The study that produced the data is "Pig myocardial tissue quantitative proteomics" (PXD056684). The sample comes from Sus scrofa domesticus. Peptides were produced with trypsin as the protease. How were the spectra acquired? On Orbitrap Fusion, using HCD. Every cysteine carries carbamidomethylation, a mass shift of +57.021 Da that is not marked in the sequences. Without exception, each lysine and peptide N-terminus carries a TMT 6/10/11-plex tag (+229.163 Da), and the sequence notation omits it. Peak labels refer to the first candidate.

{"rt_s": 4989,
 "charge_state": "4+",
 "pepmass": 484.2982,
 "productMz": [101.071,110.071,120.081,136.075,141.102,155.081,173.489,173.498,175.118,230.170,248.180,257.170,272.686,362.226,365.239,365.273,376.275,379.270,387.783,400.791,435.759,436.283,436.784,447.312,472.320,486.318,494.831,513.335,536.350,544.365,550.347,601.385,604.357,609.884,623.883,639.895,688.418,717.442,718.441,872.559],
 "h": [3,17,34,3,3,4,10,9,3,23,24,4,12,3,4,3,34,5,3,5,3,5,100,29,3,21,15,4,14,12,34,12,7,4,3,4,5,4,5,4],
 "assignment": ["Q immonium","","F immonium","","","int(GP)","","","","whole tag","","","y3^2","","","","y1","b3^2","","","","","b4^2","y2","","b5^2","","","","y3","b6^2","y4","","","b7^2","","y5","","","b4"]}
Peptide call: GKLDVQFSGPAK (confidence 0.99)
PTMs: only the fixed ones; Chemical formula: C80[13C]12H151N18[15N]3O23; Theoretical neutral mass: 1933.1605 Da; Matched intensity: 68%; Neutral mass: 1933.164 Da